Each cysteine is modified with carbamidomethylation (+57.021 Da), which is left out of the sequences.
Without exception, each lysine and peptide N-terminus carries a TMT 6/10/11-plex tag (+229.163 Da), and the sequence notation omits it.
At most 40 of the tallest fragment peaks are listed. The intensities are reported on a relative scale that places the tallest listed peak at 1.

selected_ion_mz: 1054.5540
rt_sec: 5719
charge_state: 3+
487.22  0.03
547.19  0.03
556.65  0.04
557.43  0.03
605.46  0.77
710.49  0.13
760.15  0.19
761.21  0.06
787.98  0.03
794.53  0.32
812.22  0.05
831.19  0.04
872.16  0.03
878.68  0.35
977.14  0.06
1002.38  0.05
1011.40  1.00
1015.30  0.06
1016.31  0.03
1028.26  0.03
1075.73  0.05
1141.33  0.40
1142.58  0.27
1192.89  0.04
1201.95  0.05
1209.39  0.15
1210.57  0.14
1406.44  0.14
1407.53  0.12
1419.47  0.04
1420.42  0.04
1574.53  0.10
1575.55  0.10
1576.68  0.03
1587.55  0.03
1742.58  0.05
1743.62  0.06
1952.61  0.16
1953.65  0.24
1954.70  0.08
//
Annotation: y7 (760.15); y10 (1015.30); y11++ (556.65); y12 (1209.39); y12++ (605.46); y14 (1419.47); y14++ (710.49); y16 (1587.55); y16++ (794.53); y18++ (878.68); y21++ (1011.40); b2 (487.22); b8 (1141.33); b11 (1406.44); b13 (1574.53); b15 (1742.58); b17 (1952.61); b22++ (1201.95); y12 isotope (1210.57); b11 isotope (1407.53); y14 isotope (1420.42); b13 isotope (1575.55); b15 isotope (1743.62); b17 isotope (1953.65)
First choice: EQPPPAYEPPAPAPAPLPPPSAPSVQSSR, probability 0.90
Modifications: only the fixed ones | Error: +0.2 ppm | Matched intensity: 84% | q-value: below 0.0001 | From protein: Secretory carrier-associated membrane protein (Scamp3, Q3UXS0) | Position in protein: 48-76

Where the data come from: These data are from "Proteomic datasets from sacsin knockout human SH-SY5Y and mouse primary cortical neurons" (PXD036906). Species sampled: Mus musculus. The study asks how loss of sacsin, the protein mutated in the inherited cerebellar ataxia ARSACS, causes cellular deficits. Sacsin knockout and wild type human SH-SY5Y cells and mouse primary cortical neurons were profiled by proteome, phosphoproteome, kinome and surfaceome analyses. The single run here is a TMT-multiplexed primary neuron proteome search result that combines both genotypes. The digestion used trypsin. Fragmentation mode: CID. MS2 resolution: low (0.5 m/z tolerance).